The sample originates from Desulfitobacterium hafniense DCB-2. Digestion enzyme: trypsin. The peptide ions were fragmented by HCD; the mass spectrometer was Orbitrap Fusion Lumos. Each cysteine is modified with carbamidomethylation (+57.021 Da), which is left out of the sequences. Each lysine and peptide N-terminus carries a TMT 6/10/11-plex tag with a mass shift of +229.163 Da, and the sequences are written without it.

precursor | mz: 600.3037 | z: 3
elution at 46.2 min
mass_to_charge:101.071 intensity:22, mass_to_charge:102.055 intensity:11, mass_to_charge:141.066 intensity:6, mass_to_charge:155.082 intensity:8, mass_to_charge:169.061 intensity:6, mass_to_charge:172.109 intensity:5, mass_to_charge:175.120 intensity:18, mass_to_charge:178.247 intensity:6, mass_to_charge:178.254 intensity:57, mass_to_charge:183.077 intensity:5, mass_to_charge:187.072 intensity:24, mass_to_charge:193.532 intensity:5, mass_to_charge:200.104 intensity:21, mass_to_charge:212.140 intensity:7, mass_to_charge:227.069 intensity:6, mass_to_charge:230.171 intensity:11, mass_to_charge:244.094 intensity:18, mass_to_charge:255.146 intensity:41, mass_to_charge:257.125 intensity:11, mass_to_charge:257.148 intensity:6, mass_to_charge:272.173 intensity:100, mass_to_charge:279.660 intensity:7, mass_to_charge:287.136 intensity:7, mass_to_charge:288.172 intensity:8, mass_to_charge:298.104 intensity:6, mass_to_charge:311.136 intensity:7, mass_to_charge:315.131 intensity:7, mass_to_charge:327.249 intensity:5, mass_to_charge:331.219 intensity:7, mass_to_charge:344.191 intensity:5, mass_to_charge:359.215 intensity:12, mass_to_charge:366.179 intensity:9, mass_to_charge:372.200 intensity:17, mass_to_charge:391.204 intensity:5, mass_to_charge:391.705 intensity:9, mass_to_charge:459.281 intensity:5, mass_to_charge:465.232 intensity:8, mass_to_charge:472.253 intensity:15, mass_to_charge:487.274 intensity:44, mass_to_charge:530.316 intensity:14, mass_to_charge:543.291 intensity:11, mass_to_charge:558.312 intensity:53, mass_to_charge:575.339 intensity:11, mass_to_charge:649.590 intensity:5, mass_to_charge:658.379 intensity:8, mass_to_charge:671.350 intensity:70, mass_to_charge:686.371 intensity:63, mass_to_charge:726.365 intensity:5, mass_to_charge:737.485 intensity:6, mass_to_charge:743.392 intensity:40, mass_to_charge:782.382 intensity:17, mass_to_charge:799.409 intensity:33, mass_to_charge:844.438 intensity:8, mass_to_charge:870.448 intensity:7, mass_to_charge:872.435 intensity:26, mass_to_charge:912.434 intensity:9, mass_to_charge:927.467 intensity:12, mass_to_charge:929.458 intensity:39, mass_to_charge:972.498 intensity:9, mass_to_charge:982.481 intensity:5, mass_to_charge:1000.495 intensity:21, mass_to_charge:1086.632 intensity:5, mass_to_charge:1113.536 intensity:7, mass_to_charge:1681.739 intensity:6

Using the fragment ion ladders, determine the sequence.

For precursor m/z 600.3037 and charge 3+: neutral mass 1797.889 Da.

y ions, from the C-terminus, starting at water plus a proton (19.018):
y1 175.120: +156.102 = R
y2 272.173: +97.053 = P
y4 472.253: +200.080 = a gap (could be A + E, in either order)
y5 543.291: +71.038 = A
y? 671.350: +128.059 = a gap (could be Q, or A + G, in either order)
y? 799.409: +128.059 = Q
y? 870.448: +71.039 = A
y? 927.467: +57.019 = G
y? 1113.536: +186.069 = a gap (could be W, or A + D, or E + G, in either order)
The whole peptide (MH+) lies 685.36 above the last y ion, matching a gap, not read here

Here is the b series, read from the N-terminus and starting from a proton (1.007):
b1 359.215: +358.208 = E with the terminal +229.16
b2 487.274: +128.059 = Q
b3 558.312: +71.038 = A
b4 686.371: +128.059 = Q
b5 743.392: +57.021 = G
b6 872.435: +129.043 = E
b7 929.458: +57.023 = G
b8 1000.495: +71.037 = A

The steps fix EQAQGEGAQ<gap 128.059>A<gap 200.080>PR, where a mass stands for residues that they leave open.

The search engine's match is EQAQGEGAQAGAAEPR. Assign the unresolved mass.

128.059 Da is AG, whose residues add up to 128.059.
200.080 Da is AE, whose residues add up to 200.080.
Whole peptide: calculated 1797.881 Da, measured 1797.889.

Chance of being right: 99%
Labelled peaks:
| m/z | ion |
|---|---|
| 101.07 | imm Q |
| 102.06 | imm E |
| 169.06 | int(GE-H2O) |
| 172.11 | int(QA-CO) |
| 175.12 | y1 |
| 187.07 | int(GE) |
| 200.10 | int(QA) |
| 230.17 | tag ion |
| 244.09 | int(GEG) |
| 255.15 | y2-NH3 |
| 257.13 | int(AQG) |
| 272.17 | y2 |
| 315.13 | int(QGE) |
| 331.22 | a1 |
| 359.22 | b1 |
| 391.20 | y8-H2O++ |
| 459.28 | a2 |
| 472.25 | y4 |
| 487.27 | b2 |
| 530.32 | a3 |
| 543.29 | y5 |
| 558.31 | b3 |
| 658.38 | a4 |
| 671.35 | y7 |
| 686.37 | b4 |
| 726.37 | b5-NH3 |
| 743.39 | b5 |
| 782.38 | y8-NH3 |
| 799.41 | y8 |
| 844.44 | a6 |
| 870.45 | y9 |
| 872.44 | b6 |
| 912.43 | b7-NH3 |
| 927.47 | y10 |
| 929.46 | b7 |
| 972.50 | a8 |
| 982.48 | b8-H2O |
| 1000.50 | b8 |
| 1113.54 | y12 |